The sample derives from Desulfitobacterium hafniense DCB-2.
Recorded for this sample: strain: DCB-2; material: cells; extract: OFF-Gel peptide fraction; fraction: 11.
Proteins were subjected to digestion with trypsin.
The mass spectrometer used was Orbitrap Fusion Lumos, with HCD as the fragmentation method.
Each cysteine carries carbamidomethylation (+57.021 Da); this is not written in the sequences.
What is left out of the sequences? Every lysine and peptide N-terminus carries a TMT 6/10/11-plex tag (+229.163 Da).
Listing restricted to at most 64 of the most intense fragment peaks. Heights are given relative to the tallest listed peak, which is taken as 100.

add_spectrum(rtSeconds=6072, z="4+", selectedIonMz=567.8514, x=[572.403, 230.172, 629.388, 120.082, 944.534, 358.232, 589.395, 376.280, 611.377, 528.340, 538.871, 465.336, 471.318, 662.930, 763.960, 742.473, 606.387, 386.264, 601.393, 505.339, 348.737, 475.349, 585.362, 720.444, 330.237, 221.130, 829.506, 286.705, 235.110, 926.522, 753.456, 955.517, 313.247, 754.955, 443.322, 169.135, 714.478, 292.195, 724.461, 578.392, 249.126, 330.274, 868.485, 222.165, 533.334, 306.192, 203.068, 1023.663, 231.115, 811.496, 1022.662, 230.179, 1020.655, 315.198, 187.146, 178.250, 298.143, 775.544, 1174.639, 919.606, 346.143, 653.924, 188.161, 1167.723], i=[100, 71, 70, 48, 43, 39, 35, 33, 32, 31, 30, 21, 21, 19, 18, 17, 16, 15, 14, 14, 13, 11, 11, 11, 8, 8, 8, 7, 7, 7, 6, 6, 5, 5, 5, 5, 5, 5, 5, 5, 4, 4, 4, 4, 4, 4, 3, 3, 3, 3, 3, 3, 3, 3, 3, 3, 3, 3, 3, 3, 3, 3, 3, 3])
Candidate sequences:
- QIGTLSDFTFKPVK (prob. 99%)
Modified residues: only the fixed ones
Elemental formula: C98[13C]12H177N20[15N]3O27
Theoretical neutral mass: 2267.3498 Da
Error: +11.8 ppm
Intensity explained: 86%
Backbone bonds with an ion: 13 of 13
Taxon: Desulfitobacterium hafniense
Measured neutral mass: 2267.376 Da
Cleavage: one end was not made by the enzyme
Order taken from the database: none
Fragment matches: 376.28 -> y_1, 475.35 -> y_2, 572.40 -> y_3, 286.71 -> y_3^2, 465.34 -> y_4^2, 538.87 -> y_5^2, 589.40 -> y_6^2, 662.93 -> y_7^2, 720.44 -> y_8^2, 763.96 -> y_9^2, 358.23 -> b_1, 471.32 -> b_2, 528.34 -> b_3, 629.39 -> b_4, 742.47 -> b_5, 829.51 -> b_6, 944.53 -> b_7, 653.92 -> y_7-H2O^2, 754.96 -> y_9-H2O^2, 611.38 -> b_4-H2O, 724.46 -> b_5-H2O, 811.50 -> b_6-H2O, 926.52 -> b_7-H2O, 1174.64 -> b_9-H2O, 330.24 -> a_1, 443.32 -> a_2, 601.39 -> a_4, 714.48 -> a_5, 203.07 -> internal SD, 221.13 -> internal FT-CO, 231.12 -> internal FT-H2O, 249.13 -> internal FT, 505.34 -> internal FK, 606.39 -> internal TFK, 753.46 -> internal FTFK, 120.08 -> imm F, 230.17 -> cleaved tag